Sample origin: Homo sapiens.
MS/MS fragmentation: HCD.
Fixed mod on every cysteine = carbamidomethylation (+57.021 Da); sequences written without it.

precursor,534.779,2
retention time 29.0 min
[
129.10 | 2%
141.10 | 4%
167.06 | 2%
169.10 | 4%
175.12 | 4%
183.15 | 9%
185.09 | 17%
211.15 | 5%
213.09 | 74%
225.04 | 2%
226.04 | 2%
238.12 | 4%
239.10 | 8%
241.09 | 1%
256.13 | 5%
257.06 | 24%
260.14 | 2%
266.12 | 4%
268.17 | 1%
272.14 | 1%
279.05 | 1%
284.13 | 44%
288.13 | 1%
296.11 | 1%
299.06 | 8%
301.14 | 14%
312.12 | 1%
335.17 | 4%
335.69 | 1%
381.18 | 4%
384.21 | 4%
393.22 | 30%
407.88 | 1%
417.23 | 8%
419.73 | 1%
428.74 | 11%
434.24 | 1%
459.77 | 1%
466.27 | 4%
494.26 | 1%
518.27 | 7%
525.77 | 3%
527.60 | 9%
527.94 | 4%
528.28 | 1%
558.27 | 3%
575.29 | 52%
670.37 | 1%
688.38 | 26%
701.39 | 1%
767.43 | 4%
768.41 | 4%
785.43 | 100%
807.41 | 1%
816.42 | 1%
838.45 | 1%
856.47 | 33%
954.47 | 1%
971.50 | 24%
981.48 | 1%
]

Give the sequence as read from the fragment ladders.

The 2+ precursor at m/z 534.779 corresponds to a neutral mass of 1067.543 Da.

Stepping through the y ions from the C-terminus, beginning from water plus a proton (19.018):
y1 175.12: +156.10 = R
y ion 417.23: +242.11 = tentatively E + L/I, or N + Q, order unknown
y ion 518.27: +101.04 = T
y ion 575.29: +57.02 = G
y ion 688.38: +113.09 = L/I
y ion 785.43: +97.05 = P
y ion 856.47: +71.04 = A
y ion 971.50: +115.03 = D
From the final y ion to the whole peptide (MH+): 97.05 = P

b series, read from the N-terminus, starting from a proton (1.007):
b2 213.09: +212.08 = tentatively D + P, order unknown
b3 284.13: +71.04 = A
b4 381.18: +97.05 = P
b5 494.26: +113.08 = L/I

Putting the steps together: PDAPLGT(242.11 Da)R. This is not a full sequence. L = Leu or Ile.

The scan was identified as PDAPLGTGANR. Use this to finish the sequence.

GAN accounts for the 242.11 gap (calc. 242.102).
Peptide mass: 1067.536 Da (calculated).

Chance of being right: 99%
Assignments: int AP-CO = 141.10, int AP = 169.10, y(1) = 175.12, int PL-CO = 183.15, a(2) = 185.09, int PL = 211.15, b(2) = 213.09, a(3) = 256.13, b(3)-H2O = 266.12, int PLG = 268.17, y(2)-NH3 = 272.14, b(3) = 284.13, y(7)-H2O^2 = 335.69, b(4) = 381.18, y(8)-H2O^2 = 384.21, y(8)^2 = 393.22, y(4) = 417.23, y(9)-H2O^2 = 419.73, y(9)^2 = 428.74, a(5) = 466.27, b(5) = 494.26, y(5) = 518.27, parent-H2O^2 = 525.77, y(6)-NH3 = 558.27, y(6) = 575.29, y(7)-H2O = 670.37, y(7) = 688.38, y(8)-H2O = 767.43, y(8)-NH3 = 768.41, y(8) = 785.43, y(9) = 856.47, y(10)-NH3 = 954.47, y(10) = 971.50